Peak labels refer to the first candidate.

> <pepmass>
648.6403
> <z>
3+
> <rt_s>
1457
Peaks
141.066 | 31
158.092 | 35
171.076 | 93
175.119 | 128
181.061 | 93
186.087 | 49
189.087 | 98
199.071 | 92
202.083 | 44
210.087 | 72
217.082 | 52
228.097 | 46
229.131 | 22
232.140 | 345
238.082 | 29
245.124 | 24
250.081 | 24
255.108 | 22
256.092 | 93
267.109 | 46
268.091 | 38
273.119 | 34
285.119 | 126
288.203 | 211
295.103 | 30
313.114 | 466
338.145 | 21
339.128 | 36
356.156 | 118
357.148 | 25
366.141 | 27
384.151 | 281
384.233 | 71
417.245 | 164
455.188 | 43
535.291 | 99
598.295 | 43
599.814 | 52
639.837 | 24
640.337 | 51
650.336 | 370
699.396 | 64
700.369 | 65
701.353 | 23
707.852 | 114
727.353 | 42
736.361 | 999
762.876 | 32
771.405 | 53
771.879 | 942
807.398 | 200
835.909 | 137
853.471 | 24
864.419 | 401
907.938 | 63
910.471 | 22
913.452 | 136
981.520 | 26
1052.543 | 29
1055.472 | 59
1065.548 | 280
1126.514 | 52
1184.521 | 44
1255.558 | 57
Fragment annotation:
ion	m/z
y1	175.119
y2	288.203
y3	417.245
y6	700.369
y7	771.405
y10^2	535.291
y11^2	599.814
y12^2	650.336
y13^2	707.852
y14^2	736.361
y15^2	771.879
y16^2	807.398
y17^2	835.909
y18^2	864.419
y19^2	907.938
b2	217.082
y1-17	158.092
y8-17	910.471
y9-17	981.520
y10-17	1052.543
y14-18^2	727.353
y15-18^2	762.876
b2-18	199.071
b3-18	256.092
b4-18	313.114
b5-18	384.151
b6-18	455.188
a2	189.087
internal GGA	186.087
internal SGG	202.083
internal SGGA	273.119
First choice: ESGGAAGDTEAARAPADELR (confidence 99%)
Modified residues: none | Elemental formula: C77H126N26O33 | Calculated mass: 1942.8981 Da | Precursor error: +0.5 ppm | Share of listed intensity explained: 71% | Cleavages seen: 15 of 19 | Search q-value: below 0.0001 | Protein match: Intracellular proteinase with glutamine amidotransferase-like domain (Partial match) (FRAAL5336, Q0REY3) | Location: 223-242 | Observed mass: 1942.899 Da | Stretches of unproven order: A11-R13, P15-D17

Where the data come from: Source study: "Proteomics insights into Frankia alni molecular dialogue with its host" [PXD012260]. Biological source: Frankia alni ACN14a. Experimental condition: strain: ACN14a. Peptides were produced with trypsin as the protease. Data acquired on Q Exactive.